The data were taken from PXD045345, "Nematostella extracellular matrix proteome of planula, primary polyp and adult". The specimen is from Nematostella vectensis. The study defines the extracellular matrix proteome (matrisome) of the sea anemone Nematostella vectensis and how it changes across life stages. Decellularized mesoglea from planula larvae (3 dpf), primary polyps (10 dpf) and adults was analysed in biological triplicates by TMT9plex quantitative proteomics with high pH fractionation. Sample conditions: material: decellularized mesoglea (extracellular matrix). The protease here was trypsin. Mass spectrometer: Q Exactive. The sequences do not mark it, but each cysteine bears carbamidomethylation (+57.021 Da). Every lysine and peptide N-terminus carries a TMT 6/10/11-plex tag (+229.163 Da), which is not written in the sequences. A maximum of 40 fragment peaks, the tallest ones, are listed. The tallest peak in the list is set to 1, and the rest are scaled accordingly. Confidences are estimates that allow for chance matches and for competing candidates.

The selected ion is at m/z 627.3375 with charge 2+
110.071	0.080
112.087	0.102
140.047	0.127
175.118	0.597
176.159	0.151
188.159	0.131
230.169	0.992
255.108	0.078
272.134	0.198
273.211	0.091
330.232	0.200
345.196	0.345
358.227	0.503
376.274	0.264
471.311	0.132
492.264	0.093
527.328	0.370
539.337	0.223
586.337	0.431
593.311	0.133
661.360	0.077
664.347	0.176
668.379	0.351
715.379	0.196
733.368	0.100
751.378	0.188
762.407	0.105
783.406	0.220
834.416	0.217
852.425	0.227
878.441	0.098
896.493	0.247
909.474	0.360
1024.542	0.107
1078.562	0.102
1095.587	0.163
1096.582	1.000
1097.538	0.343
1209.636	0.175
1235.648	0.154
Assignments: 230.169 is intact tag, 175.118 is y1, 909.474 is y8, 345.196 is b1, 852.425 is b6, 834.416 is b6-H2O, 272.134 is y2-NH3, 751.378 is b5, 664.347 is b4, 593.311 is b3, 762.407 is y7, 112.087 is imm(R-NH3), 733.368 is b5-H2O, 492.264 is b2, 661.360 is y6
Likeliest peptide: DFTASTINR (prob. 99%)
PTMs: only the fixed ones | Mass error: -0.8 ppm | Explained intensity: 40% | Bonds covered: 7 of 8 | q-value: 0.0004 | Precursor neutral mass: 1252.660 Da | Order not shown by the fragments: I7-N8